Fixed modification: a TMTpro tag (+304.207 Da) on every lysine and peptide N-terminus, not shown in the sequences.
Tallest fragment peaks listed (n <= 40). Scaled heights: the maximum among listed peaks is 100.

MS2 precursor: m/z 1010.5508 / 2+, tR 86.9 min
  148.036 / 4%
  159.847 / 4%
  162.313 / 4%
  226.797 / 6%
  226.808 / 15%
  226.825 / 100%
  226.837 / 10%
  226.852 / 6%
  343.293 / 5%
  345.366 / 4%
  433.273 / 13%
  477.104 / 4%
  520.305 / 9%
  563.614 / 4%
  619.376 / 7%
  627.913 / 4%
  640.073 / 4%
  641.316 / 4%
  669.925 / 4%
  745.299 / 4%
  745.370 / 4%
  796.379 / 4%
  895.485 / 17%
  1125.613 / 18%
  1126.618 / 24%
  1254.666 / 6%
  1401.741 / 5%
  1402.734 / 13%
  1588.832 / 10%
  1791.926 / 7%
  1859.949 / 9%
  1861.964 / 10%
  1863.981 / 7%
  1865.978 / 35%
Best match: QSVFEPGNIAQWIAR (fairly high)
PTMs: only the fixed ones
Theoretical neutral mass: 2019.0862 Da
Precursor error: +0.4 ppm
Intensity explained: 26%
Residues whose order the peaks leave open: P6-R15
Identified fragments: 433.273 b1, 520.305 b2, 619.376 b3, 895.485 b5, 1125.613 y10, 1126.618 y10 M+1, 1254.666 y11, 1401.741 y12

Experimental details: The peptides result from digestion with trypsin. Instrument = Orbitrap Fusion Lumos.